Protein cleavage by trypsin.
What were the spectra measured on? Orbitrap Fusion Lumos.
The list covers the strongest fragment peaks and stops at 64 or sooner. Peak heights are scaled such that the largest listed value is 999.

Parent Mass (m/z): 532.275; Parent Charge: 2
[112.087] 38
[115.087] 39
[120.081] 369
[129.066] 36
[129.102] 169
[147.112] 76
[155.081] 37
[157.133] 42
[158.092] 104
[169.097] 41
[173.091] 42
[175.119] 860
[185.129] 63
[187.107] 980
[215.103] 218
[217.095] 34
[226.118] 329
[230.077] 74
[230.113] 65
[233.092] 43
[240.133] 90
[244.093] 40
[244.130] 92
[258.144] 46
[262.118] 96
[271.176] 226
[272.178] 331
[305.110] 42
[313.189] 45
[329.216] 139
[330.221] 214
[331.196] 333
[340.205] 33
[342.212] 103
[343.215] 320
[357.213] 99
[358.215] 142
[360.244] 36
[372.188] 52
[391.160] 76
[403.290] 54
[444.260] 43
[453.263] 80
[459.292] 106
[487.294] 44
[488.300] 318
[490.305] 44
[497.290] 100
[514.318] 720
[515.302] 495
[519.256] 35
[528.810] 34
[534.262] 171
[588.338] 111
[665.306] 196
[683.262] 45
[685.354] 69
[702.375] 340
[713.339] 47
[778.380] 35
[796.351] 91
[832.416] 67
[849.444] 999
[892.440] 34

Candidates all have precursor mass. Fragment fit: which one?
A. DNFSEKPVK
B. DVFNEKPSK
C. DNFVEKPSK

It's B: DVFNEKPSK.

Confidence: secure
Peak assignments:
y1	147.11
y3	331.20
y4	459.29
y5	588.34
y6	702.38
y7	849.44
b2	215.10
y1-H2O	129.10
y3-H2O	313.19
y6-NH3	685.35
y7-NH3	832.42
a2	187.11
internal NEK	372.19
internal FNE	391.16
internal FNEK	519.26
F immonium	120.08